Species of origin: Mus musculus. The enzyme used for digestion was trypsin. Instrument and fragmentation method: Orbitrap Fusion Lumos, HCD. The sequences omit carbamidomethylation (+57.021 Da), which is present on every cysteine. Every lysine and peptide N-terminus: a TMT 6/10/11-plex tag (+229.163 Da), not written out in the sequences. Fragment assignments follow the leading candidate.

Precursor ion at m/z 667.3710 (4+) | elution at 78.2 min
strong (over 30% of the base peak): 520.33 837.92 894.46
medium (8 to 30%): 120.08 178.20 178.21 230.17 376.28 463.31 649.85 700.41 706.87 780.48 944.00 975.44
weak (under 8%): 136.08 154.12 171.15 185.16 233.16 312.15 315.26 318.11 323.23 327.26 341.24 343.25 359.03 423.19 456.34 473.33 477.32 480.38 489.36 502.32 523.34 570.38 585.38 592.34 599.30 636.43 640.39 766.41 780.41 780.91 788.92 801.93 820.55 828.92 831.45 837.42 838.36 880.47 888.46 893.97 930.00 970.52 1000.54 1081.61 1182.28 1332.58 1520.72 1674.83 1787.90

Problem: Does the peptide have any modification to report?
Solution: None.

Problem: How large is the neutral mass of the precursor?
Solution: The value is 2665.455 Da, the product of (m/z − 1.00728) and 4.

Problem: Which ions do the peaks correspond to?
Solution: 376.28 (y1 +K); 463.31 (y2 +S); 520.33 (y3 +G); 780.48 (y5 +LF); 343.25 (b1 +I); 456.34 (b2 +L); 585.38 (b3 +E); 700.41 (b4 +D); 831.45 (b5 +M); 592.34 (b8++ +RPV); 649.85 (b9++ +D); 706.87 (b10++ +N); 780.41 (b11++ +F); 1674.83 (b12 +D); 837.92 (b12++); 894.46 (b13++ +L); 944.00 (b14++ +V); 1000.54 (b15++ +L); 502.32 (y3-H2O); 970.52 (b6-NH3); 828.92 (b12-H2O++); 315.26 (a1); 312.15 (internal PVD); 120.08 (immonium F); 230.17 (whole tag); 780.91 (b11++ M+1)

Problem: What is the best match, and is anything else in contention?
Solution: ILEDMRPVDNFDLVLFGSK
Reliability: very strong

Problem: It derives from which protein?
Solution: Inter-alpha-trypsin inhibitor heavy chain H1 (Itih1, Q61702), residues 315 to 333.